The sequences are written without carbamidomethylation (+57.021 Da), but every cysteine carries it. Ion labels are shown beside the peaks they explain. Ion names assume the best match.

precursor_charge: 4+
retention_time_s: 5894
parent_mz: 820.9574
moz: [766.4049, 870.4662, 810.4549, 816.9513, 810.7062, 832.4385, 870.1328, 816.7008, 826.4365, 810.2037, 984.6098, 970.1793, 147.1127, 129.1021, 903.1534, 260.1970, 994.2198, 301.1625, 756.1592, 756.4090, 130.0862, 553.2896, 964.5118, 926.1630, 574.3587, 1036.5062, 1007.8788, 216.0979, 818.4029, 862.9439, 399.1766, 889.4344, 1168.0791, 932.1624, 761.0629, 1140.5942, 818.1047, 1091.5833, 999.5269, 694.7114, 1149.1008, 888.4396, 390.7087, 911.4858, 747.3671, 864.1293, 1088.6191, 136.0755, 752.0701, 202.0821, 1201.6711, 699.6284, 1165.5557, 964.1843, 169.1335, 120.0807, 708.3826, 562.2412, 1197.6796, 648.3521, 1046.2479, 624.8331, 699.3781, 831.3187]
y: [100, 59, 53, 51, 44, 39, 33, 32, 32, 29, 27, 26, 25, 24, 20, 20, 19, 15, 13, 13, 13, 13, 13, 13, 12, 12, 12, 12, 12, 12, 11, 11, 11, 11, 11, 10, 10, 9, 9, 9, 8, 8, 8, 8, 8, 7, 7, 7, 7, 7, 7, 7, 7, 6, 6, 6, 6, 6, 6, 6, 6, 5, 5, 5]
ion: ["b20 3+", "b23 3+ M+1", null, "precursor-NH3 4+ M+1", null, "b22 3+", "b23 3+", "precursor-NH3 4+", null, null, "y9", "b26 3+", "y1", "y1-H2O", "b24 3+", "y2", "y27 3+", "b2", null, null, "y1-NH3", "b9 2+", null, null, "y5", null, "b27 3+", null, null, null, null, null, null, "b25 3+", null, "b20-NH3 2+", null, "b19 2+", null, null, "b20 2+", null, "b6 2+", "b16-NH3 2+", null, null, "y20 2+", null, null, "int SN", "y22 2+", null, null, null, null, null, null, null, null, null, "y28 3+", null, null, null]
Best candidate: [Carbamyl]-TRPPERVPEPVRPINGIETDPTLVSNLLK
Confidence: 0.85
Modifications: carbamylation on the N-terminus | Calculated monoisotopic mass: 3279.7939 Da | Precursor mass error: +2.0 ppm | Share of listed intensity explained: 59% | Cleavages seen: 14 of 28 | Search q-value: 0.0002 | From protein: Cyclin-T-like (LOC113504303, A0A7E5WQB7) | Protein positions: 595-623 | Protein's organism: Trichoplusia ni | Order not shown by the fragments: P3-R6, P8-E9, P10-T19, P21-T22

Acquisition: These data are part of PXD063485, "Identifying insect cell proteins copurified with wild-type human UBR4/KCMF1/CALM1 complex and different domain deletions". The sample was obtained from Trichoplusia ni. Experimental condition: strain: High Five cells; material: purified recombinant human UBR4/KCMF1/CALM1 complex with copurified insect proteins; extract: HisTrap affinity and size-exclusion purification. Proteolysis: trypsin. Note that the data were acquired on Orbitrap Exploris 480 with HCD fragmentation.